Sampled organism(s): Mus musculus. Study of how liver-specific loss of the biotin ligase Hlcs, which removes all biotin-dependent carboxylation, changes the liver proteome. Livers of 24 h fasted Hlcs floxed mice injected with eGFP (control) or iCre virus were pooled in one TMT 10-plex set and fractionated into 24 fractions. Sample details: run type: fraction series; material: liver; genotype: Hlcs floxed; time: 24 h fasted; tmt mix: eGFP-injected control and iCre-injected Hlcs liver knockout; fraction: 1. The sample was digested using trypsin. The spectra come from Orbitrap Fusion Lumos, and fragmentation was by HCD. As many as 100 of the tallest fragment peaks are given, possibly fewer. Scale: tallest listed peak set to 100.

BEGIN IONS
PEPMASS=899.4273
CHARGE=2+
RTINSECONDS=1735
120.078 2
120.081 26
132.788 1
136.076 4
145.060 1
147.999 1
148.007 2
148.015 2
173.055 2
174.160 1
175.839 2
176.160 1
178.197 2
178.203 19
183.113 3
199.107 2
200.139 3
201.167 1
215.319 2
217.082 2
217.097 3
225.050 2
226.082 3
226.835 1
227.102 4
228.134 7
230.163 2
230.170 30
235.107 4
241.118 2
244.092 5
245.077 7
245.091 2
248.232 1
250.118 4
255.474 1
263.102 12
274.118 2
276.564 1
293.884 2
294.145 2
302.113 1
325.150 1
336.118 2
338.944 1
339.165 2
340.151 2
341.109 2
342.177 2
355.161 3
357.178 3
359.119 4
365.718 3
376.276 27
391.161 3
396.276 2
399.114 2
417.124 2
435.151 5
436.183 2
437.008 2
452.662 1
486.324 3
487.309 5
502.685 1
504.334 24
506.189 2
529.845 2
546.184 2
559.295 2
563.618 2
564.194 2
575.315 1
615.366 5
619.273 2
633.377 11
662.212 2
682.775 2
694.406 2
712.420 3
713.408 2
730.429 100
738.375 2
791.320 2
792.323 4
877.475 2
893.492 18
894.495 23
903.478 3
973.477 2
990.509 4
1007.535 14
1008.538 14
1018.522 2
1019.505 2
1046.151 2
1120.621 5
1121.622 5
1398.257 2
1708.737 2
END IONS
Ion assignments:
376.276 → y1
504.334 → y2
633.377 → y3
730.429 → y4
893.492 → y5
1007.535 → y6
1120.621 → y7
173.055 → b2
435.151 → b4
564.194 → b5
791.320 → b7
486.324 → y2-H2O
487.309 → y2-NH3
615.366 → y3-H2O
712.420 → y4-H2O
713.408 → y4-NH3
990.509 → y6-NH3
302.113 → b3-H2O
546.184 → b5-H2O
145.060 → a2
199.107 → internal PE-CO
200.139 → internal NL-CO
217.082 → internal DE-CO
226.082 → internal EN-H2O
227.102 → internal PE
228.134 → internal NL
235.107 → internal DF-CO
244.092 → internal EN
245.077 → internal DE
263.102 → internal DF
339.165 → internal ENL-H2O
341.109 → internal DEN-H2O
342.177 → internal NLN
355.161 → internal PEQ
357.178 → internal ENL
359.119 → internal DEN
506.189 → internal FDEN
120.081 → imm F
136.076 → imm Y
230.170 → whole tag
1008.538 → y6 iso1
1121.622 → y7 iso1
Best hit: GDFDENLNYPEQK[TMT6plex] 99%
Formula: C76[13C]4H117N18[15N]O28
Intensity explained: 72%
Bond coverage: 10 of 12
Precursor neutral mass: 1796.840 Da
Residues whose order the peaks leave open: G1-D2, F3-D4